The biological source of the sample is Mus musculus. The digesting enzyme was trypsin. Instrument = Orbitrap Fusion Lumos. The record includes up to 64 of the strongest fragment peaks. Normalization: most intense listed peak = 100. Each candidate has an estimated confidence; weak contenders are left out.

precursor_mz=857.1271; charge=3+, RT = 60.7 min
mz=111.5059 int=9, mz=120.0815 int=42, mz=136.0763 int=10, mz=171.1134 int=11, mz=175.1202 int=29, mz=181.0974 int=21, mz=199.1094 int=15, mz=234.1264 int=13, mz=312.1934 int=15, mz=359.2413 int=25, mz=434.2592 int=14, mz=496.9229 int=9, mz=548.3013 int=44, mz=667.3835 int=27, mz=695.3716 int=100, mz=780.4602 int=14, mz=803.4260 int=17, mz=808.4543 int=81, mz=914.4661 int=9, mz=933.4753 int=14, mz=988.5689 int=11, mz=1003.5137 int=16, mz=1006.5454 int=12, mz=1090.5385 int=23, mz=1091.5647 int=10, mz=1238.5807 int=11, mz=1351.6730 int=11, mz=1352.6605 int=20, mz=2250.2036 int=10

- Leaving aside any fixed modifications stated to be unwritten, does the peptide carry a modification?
  Yes, record a TMTpro tag on the N-terminus.

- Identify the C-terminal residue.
  Arginine, written R.

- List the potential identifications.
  {"[TMTpro]-ENFIPTIVNFSAEEISDAIR": "99%"}

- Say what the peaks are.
  y1 175.1202; y3 359.2413; y7 803.4260; y9 1003.5137; y10 1090.5385; y12 1351.6730; b1 434.2592; b2 548.3013; b3 695.3716; b4 808.4543; b6 1006.5454; y8-H2O 914.4661; a3 667.3835; a4 780.4602; internal PT-CO 171.1134; internal PT-H2O 181.0974; internal PT 199.1094; internal IPT 312.1934; Imm-F 120.0815

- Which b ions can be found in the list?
  b1, b2, b3, b4 and b6.

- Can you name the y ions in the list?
  y1, y3, y7, y9, y10 and y12.